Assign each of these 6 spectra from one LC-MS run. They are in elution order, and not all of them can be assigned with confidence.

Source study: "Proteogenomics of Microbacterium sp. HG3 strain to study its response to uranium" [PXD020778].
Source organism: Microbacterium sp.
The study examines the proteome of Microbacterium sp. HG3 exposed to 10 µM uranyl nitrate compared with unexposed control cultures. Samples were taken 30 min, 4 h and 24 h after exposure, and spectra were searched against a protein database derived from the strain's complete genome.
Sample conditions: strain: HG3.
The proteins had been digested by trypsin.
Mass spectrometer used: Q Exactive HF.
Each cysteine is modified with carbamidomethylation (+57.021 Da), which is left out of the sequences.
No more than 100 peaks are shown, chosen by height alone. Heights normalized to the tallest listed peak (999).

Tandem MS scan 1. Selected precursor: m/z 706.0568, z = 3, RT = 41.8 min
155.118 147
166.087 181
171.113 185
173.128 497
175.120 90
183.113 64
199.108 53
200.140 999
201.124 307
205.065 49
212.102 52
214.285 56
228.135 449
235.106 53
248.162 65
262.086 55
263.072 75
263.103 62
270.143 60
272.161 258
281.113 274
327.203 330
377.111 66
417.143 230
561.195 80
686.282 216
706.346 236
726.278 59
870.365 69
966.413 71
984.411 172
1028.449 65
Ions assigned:
175.120 → y1
171.113 → b2
228.135 → b3
327.203 → b4
200.140 → a3
Matches:
1. VAGVKMSLLNADSEIAVRSR, 60%
2. other, 40%
Likely co-fragmented peptide: TPAPM[Oxidation]GDPSGGM[Oxidation]DF (2+), giving y1 166.087, b2 199.108, b3 270.143, y2 281.113, b7 686.282, y7 726.278, b9 870.365, b11 984.411

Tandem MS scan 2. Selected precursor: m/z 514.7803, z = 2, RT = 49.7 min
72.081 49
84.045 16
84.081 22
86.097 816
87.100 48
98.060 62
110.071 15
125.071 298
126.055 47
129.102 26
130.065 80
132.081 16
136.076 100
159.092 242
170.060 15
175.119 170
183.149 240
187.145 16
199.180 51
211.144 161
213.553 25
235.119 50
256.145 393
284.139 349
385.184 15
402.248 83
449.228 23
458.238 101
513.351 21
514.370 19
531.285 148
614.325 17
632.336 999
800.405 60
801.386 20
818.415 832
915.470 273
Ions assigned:
175.119 → y1
402.248 → y3
531.285 → y4
632.336 → y5
818.415 → y6
915.470 → y7
458.238 → y7^2+
211.144 → b2
614.325 → y5-H2O
800.405 → y6-H2O
801.386 → y6-NH3
449.228 → y7-H2O^2+
183.149 → a2
256.145 → PW-CO internal
284.139 → PW internal
385.184 → PWT internal
84.045 → E-H2O immonium
86.097 → L/I immonium
159.092 → W immonium
87.100 → L/I immonium isotope
Matches:
1. IPWTENLR, 99%

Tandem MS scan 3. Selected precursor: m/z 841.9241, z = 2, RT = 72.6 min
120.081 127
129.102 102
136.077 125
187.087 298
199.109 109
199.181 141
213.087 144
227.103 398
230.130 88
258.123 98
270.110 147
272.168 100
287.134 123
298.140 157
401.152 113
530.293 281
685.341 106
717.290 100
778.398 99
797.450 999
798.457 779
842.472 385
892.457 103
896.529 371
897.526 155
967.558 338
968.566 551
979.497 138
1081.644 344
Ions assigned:
272.168 → y2
797.450 → y7
896.529 → y8
967.558 → y9
270.110 → PDG internal
401.152 → PDGM internal
798.457 → y7 isotope
897.526 → y8 isotope
Matches:
1. SDPDGMLAVPVETVPR, 90%

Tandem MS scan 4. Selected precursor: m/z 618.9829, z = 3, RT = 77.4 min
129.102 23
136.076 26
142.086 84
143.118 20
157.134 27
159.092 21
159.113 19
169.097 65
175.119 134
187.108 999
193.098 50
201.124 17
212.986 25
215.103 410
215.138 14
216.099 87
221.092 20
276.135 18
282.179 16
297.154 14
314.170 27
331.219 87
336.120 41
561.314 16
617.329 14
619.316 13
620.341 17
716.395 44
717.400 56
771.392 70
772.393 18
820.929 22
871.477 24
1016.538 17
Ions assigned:
175.119 → y1
331.219 → y2
561.314 → y4
771.392 → y12^2+
820.929 → y13^2+
215.103 → b2
314.170 → b3
871.477 → y7-NH3
187.108 → a2
216.099 → SQ internal
276.135 → QF internal
136.076 → Y immonium
Matches:
1. DVVSQFQYVVETERR, 90%

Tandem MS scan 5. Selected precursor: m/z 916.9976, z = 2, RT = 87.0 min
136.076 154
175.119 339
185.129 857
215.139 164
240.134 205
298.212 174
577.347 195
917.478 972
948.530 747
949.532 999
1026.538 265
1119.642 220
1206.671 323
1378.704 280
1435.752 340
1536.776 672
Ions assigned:
175.119 → y1
577.347 → y5
948.530 → y10
185.129 → b2
298.212 → b3
Matches:
1. ALITGGDSGIGAATAIAFAR, 90%

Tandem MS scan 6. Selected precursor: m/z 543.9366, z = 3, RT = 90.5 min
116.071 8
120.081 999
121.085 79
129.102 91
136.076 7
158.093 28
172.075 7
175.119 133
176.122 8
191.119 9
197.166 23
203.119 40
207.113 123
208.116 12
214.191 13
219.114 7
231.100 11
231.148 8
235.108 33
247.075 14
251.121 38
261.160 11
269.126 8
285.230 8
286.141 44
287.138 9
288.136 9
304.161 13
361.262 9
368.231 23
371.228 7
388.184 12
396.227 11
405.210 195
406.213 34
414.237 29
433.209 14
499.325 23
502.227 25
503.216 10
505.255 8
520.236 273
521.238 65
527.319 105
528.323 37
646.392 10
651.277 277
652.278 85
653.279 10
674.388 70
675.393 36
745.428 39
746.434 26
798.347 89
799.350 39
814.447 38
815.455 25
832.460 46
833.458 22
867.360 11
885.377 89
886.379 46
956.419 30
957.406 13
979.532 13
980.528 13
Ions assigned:
175.119 → y1
304.161 → y2
405.210 → y3
520.236 → y4
651.277 → y5
798.347 → y6
885.377 → y7
956.419 → y8
414.237 → b4
527.319 → b5
674.388 → b6
745.428 → b7
832.460 → b8
979.532 → b9
158.093 → y1-NH3
287.138 → y2-NH3
388.184 → y3-NH3
502.227 → y4-H2O
503.216 → y4-NH3
867.360 → y7-H2O
396.227 → b4-H2O
814.447 → b8-H2O
214.191 → a2
499.325 → a5
646.392 → a6
191.119 → FA-CO internal
207.113 → SF-CO internal
219.114 → FA internal
231.100 → TE internal
235.108 → SF internal
247.075 → MD internal
261.160 → LF internal
286.141 → IGD internal
433.209 → GDLF internal
120.081 → F immonium
121.085 → F immonium isotope
176.122 → y1 isotope
208.116 → SF-CO internal isotope
406.213 → y3 isotope
521.238 → y4 isotope
528.323 → b5 isotope
652.278 → y5 isotope
653.279 → y5 2nd isotope
675.393 → b6 isotope
746.434 → b7 isotope
799.350 → y6 isotope
815.455 → b8-H2O isotope
833.458 → b8 isotope
886.379 → y7 isotope
980.528 → b9 isotope
Matches:
1. KIGDLFASFMDTER, 99%